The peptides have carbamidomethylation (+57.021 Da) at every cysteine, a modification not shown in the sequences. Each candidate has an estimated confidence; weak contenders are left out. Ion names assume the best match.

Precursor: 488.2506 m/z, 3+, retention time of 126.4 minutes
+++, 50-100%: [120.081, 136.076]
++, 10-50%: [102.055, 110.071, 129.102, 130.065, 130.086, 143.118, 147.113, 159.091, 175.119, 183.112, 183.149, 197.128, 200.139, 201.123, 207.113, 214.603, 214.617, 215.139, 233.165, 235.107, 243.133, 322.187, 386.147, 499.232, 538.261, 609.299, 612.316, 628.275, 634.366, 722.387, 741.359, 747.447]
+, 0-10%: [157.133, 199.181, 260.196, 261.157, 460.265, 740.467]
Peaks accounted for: 102.055 -> imm E, 120.081 -> imm F, 175.119 -> y1, 183.149 -> a2, 322.187 -> y2, 386.147 -> internal PCQ, 499.232 -> b4, 538.261 -> y4, 609.299 -> y5, 612.316 -> b5, 628.275 -> internal PCQIE, 722.387 -> y6, 741.359 -> b6
Best match: IPCQIEIASEFR - very strong, 99%
Monoisotopic mass: 1461.7286 Da; Mass error: +0.9 ppm; Cleavages seen: 7 of 11; Neutral mass: 1461.730 Da; Stretches of unproven order: I1-Q4, S9-E10

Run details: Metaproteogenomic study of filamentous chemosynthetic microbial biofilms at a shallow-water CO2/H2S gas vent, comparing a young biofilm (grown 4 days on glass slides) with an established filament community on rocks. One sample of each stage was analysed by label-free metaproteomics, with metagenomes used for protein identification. Experimental condition: organism: microbial mat metagenome (Epsilon- and Gammaproteobacteria); material: filamentous microbial biofilm; setting: shallow-water marine gas vent, about 3 m depth; extract: total protein, Laemmli buffer and urea, in-gel trypsin digest; method: label-free nanoLC-MS/MS, C18, Q Exactive HF, data-dependent acquisition. Protease for the digest: trypsin.